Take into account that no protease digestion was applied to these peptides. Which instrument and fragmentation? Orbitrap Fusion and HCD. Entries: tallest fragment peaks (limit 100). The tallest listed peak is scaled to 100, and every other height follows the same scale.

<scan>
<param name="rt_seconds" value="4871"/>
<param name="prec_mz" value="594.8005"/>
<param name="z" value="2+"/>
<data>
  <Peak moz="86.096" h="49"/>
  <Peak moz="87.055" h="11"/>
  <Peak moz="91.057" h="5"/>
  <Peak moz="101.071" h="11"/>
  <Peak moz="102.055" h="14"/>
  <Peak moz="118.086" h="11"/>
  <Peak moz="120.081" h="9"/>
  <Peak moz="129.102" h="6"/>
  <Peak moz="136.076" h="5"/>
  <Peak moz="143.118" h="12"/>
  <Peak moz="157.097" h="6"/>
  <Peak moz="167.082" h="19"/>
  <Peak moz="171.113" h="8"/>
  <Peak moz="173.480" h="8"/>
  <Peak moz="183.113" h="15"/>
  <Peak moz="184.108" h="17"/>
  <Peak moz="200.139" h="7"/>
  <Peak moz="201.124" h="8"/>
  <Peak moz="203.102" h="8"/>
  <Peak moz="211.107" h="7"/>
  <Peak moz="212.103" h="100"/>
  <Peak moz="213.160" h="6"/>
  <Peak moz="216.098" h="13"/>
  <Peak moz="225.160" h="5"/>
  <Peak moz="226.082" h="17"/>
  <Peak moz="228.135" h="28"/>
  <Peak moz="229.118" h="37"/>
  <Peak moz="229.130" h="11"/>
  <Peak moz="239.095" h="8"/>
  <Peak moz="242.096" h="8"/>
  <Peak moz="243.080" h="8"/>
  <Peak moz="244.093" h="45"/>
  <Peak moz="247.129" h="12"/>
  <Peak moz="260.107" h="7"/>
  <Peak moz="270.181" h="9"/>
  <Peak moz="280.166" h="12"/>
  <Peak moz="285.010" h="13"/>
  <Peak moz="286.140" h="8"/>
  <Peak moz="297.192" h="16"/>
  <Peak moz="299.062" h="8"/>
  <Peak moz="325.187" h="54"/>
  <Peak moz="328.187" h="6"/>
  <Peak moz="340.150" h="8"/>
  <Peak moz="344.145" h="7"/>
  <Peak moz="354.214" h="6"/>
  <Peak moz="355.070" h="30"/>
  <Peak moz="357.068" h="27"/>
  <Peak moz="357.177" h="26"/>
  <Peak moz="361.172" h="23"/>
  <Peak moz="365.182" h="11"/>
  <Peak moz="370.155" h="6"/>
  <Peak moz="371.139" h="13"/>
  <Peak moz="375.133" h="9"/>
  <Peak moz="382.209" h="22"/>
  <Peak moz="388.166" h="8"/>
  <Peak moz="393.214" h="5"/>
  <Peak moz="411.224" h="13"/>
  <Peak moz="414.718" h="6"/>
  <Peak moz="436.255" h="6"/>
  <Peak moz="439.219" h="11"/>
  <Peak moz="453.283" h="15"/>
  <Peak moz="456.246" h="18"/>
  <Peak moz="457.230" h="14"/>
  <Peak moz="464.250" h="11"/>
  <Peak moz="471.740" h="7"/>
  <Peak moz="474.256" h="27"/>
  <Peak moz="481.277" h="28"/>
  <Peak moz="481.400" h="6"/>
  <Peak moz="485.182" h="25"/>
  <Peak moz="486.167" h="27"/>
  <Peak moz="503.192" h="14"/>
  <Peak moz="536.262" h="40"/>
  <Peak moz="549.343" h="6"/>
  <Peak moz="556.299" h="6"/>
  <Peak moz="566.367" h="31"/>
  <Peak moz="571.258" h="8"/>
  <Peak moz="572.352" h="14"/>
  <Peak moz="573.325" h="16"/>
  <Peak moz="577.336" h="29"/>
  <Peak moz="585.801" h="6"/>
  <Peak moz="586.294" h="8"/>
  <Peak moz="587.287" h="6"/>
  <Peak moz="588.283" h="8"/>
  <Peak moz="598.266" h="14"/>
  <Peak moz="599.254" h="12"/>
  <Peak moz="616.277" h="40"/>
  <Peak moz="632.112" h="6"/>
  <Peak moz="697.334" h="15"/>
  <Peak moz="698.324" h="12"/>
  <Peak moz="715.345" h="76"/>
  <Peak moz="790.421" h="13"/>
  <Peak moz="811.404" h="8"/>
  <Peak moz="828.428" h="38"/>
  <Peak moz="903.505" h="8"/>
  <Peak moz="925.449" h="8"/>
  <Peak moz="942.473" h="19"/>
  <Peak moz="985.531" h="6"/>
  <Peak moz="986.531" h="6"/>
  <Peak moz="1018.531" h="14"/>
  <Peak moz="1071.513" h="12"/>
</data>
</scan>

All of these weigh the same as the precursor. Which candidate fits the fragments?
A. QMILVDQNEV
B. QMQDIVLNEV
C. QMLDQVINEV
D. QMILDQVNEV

Candidate B, QMQDIVLNEV. How many b and y ions match? 7 for A, 13 for B, 11 for C and 7 for D.

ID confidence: confident, 99%
Annotated peaks:
- 86.096: imm. L/I
- 87.055: imm. N
- 101.071: a1
- 102.055: imm. E
- 118.086: y1
- 229.118: y2-H2O
- 242.096: b2-H2O
- 243.080: b2-NH3
- 247.129: y2
- 260.107: b2
- 328.187: DIV internal
- 344.145: y3-NH3
- 357.177: QDI internal
- 361.172: y3
- 370.155: b3-H2O
- 371.139: b3-NH3
- 375.133: MQD internal
- 388.166: b3
- 456.246: y4-H2O
- 457.230: y4-NH3
- 474.256: y4
- 485.182: b4-H2O
- 486.167: b4-NH3
- 503.192: b4
- 556.299: y5-NH3
- 573.325: y5
- 585.801: parent-H2O^2+
- 588.283: a5
- 598.266: b5-H2O
- 599.254: b5-NH3
- 616.277: b5
- 697.334: b6-H2O
- 698.324: b6-NH3
- 715.345: b6
- 811.404: b7-NH3
- 828.428: b7
- 925.449: b8-NH3
- 942.473: b8
- 1071.513: b9